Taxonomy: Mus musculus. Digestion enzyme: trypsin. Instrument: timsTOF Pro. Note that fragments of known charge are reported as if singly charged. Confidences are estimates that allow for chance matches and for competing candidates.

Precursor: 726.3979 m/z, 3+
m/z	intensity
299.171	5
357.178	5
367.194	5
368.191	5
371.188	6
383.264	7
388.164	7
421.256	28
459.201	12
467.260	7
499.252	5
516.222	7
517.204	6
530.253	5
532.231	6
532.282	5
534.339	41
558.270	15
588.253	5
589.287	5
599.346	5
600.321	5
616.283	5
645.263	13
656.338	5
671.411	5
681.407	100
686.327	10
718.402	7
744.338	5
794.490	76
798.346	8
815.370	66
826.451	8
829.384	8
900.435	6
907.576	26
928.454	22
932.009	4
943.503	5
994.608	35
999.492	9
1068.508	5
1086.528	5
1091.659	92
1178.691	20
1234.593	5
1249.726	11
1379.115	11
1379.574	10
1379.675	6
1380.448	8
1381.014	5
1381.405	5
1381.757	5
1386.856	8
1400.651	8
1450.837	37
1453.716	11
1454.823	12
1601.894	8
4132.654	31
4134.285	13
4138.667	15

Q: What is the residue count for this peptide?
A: 19 residues.

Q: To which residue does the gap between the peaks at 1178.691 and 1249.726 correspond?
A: Observed difference: 71.035. Matching residue: alanine (A). Residue mass: 71.037.

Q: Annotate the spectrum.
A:
y3: 421.256
y4: 534.339
y5: 681.407
y6: 794.490
y7: 907.576
y8: 994.608
y9: 1091.659
y10: 1178.691
y11: 1249.726
b3: 299.171
b4: 459.201
b5: 558.270
b6: 686.327
b7: 815.370
b8: 928.454
b9: 999.492
b10: 1086.528
y14-H2O: 1601.894
b7-NH3: 798.346
b10-H2O: 1068.508
VQE internal: 357.178
VQC(cam) internal: 388.164
QC(cam)VQ internal: 516.222
C(cam)VQE internal: 517.204
PSLLFI internal: 671.411

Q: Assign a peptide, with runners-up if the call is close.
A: AVQC(cam)VQELASPSLLFIFVR (99%)

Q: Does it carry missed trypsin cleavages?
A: Missed cleavages: none.

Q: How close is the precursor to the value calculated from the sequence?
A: Theory gives m/z 726.3978; the error is then +0.2 ppm.